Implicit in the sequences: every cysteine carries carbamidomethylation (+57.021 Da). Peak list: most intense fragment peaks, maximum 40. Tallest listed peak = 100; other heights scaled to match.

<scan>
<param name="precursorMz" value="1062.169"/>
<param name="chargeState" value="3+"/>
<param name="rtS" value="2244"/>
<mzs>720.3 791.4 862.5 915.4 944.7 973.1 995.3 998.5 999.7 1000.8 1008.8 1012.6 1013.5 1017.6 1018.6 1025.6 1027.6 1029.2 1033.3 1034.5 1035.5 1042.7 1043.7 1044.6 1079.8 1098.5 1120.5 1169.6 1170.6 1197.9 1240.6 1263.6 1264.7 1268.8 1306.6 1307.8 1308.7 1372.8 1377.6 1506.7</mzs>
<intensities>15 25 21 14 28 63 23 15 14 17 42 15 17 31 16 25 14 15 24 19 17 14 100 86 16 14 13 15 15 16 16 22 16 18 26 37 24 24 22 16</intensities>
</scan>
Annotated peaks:
y8 720.3
y9 +A 791.4
y10 +A 862.5
y12 +EE 1120.5
y14 +GE 1306.6
y15 +A 1377.6
y16 +E 1506.7
y20++ 944.7
y21++ +G 973.1
y22++ +A 1008.8
y23++ +A 1043.7
y24++ +A 1079.8
y28++ 1307.8
y29++ +E 1372.8
b9 1027.6
b10 +A 1098.5
b11 +A 1169.6
b12 +A 1240.6
b21++ 1033.3
b24++ +EEA 1197.9
b26++ +AA 1268.8
Candidates:
1. IAQQEEEQAAAAGPGKVEAGEEEAAATEAGSGK (probable, 90%)
PTMs: none | Theoretical neutral mass: 3183.4804 Da | Intensity explained: 58% | Bonds covered: 15 of 32 | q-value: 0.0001 | Protein match: DUF7798 domain-containing protein (CHLRE_06g302850v5, A0A2K3DR72) | Residues: 862-894 | Residues the ladder does not order: I1-Q4, E6-A9, P14-V17, G20-E21, T27-K33

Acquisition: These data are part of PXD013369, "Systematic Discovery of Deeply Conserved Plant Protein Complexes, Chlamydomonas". Sample origin: Chlamydomonas reinhardtii. Recorded for this sample: run type: fraction series; material: whole cells; fraction: 50. Digest: trypsin. The fragmentation method was CID. The fragment scans are low resolution (about ±0.5 m/z).